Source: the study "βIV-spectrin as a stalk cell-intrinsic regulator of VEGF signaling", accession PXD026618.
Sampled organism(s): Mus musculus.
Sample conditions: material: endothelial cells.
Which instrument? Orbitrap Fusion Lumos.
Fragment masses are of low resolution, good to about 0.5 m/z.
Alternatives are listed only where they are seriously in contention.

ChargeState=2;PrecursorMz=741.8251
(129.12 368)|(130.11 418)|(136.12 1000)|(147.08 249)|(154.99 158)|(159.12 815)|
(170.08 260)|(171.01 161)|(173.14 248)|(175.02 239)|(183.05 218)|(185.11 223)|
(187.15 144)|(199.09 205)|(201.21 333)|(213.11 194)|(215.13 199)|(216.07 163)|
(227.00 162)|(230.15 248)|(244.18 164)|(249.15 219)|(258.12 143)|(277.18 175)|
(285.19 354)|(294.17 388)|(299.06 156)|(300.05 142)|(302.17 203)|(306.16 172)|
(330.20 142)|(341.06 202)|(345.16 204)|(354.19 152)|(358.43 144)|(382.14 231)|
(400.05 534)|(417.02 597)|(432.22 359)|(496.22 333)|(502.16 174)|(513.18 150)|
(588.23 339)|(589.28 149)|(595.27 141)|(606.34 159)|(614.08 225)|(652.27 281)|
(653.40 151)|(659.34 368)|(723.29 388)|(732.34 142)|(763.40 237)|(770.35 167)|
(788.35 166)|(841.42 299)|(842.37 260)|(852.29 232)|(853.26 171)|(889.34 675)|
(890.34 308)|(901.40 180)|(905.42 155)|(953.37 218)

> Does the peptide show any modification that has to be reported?
Yes, it is modified: oxidation on M12.

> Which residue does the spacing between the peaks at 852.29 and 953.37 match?
Observed 101.08, residue mass 101.05, matched to threonine (T).

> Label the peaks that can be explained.
y1 147.08
y2 294.17
y4 496.22
y5 595.27
y6 652.27
y7 723.29
y8 852.29
y9 953.37
b2 302.17
b3 417.02
y1-H2O 129.12
y1-NH3 130.11
a4 502.16
y6 isotope 653.40

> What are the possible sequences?
1. WDDLTEAGVSDM[Oxidation]K: 99%